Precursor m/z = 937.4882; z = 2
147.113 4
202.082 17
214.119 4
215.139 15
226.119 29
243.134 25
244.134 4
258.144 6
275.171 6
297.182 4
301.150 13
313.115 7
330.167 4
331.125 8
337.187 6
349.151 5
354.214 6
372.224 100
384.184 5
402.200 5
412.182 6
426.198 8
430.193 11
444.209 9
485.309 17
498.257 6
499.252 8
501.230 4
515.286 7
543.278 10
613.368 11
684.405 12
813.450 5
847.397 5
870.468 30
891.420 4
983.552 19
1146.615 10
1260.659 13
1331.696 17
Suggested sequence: IESNVANYLGEAGALPQK
Probability: 99%
Modified residues: none
Formula: C82H132N22O28
Precursor mass error: +2.0 ppm
Bond coverage: 15 of 17
Observed mass: 1872.962 Da
Fragment matches: {"147.113": "y1+", "202.082": "SN internal", "214.119": "NV internal", "215.139": "a2+", "226.119": "PQ internal", "243.134": "b2+", "258.144": "y2-NH3+", "275.171": "y2+", "301.150": "SNV internal", "313.115": "ESN-H2O internal", "330.167": "b3+", "331.125": "ESN internal", "349.151": "ANY internal", "354.214": "y3-H2O+", "372.224": "y3+", "426.198": "b4-H2O+", "430.193": "ESNV internal", "444.209": "b4+", "485.309": "y4+", "515.286": "a5+", "543.278": "b5+", "613.368": "y6+", "684.405": "y7+", "813.450": "y8+", "870.468": "y9+", "891.420": "b8+", "983.552": "y10+", "1146.615": "y11+", "1260.659": "y12+", "1331.696": "y13+"}

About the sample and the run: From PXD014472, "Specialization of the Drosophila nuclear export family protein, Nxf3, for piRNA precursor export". The biological source of the sample is Drosophila melanogaster. The study asks how piRNA precursors from dual-strand clusters in Drosophila ovaries are exported from the nucleus, and identifies Bootlegger and Nxf3 as required factors. Nxf3 was immunoprecipitated from wild-type ovaries and its co-purifying proteins were identified by mass spectrometry. Conditions of this sample: strain: w1118; material: ovary; genotype: wild type (control); time: 3-5 days old; treatment: Nxf3 immunoprecipitation; extract: anti-Nxf3 immunoprecipitate, on-bead trypsin digest. Digestion: trypsin. Measured on Q Exactive HF (HCD).